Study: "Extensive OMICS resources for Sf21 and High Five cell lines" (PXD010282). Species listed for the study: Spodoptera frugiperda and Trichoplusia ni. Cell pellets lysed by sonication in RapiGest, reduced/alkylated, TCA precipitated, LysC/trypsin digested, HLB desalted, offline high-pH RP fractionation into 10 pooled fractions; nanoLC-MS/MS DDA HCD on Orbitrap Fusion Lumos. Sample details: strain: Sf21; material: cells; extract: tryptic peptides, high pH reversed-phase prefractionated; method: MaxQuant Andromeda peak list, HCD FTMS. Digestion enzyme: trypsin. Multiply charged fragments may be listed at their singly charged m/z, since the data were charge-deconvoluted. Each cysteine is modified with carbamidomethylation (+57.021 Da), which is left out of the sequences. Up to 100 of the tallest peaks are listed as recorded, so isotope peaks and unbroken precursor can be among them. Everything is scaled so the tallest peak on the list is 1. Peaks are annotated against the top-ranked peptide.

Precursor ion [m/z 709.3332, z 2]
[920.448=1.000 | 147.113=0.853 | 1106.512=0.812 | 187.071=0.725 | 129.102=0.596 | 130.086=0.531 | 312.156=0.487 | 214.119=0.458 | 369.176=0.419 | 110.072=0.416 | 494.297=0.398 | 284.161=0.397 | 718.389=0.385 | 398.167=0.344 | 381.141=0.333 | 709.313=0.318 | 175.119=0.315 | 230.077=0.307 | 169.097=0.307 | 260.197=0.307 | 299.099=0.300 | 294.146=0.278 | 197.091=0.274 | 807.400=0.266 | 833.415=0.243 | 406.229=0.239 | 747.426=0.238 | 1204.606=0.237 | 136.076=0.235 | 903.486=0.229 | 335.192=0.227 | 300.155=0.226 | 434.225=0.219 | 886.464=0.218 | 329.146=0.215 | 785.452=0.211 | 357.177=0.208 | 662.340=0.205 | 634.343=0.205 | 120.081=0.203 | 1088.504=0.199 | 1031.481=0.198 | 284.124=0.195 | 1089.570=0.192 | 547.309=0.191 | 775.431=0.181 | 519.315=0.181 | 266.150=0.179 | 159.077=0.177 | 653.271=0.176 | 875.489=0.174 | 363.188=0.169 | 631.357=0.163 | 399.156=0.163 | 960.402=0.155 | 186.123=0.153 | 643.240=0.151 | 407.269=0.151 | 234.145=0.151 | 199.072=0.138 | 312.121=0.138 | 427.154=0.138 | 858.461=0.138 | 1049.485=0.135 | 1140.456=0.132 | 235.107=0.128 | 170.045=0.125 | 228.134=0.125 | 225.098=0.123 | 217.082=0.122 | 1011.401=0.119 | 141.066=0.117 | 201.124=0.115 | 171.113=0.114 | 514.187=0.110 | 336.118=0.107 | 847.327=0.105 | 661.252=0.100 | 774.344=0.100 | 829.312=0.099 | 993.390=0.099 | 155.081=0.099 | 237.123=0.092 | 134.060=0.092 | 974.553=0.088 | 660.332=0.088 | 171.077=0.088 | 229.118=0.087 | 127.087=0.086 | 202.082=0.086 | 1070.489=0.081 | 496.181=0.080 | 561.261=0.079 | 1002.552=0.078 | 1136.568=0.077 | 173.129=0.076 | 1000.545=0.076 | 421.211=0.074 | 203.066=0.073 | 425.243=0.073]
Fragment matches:
ion	m/z
y1 +K	147.113
y2 +L	260.197
y3 +F	407.269
y4 +S	494.297
y5 +H	631.357
y6 +S	718.389
y7 +D	833.415
y8 +S	920.448
y9 +E	1049.485
y10 +G	1106.512
b2 +(pyro)-QS	199.072
b3 +I	312.156
b4 +G	369.176
b10	1011.401
y1-H2O	129.102
y1-NH3	130.086
y9-H2O	1031.481
y10-H2O	1088.504
b3-H2O	294.146
b10-H2O	993.390
b11-H2O	1140.456
a2	171.077
a3	284.161
internal IGE	300.155
internal SDSH	427.154
H immonium	110.072
F immonium	120.081
Proposed peptide: (pyro)-QSIGESDSHSFLK
ID confidence: confident
Elemental formula: C61H92N16O23 | Theoretical neutral mass: 1416.6521 Da | Observed mass: 1416.652 Da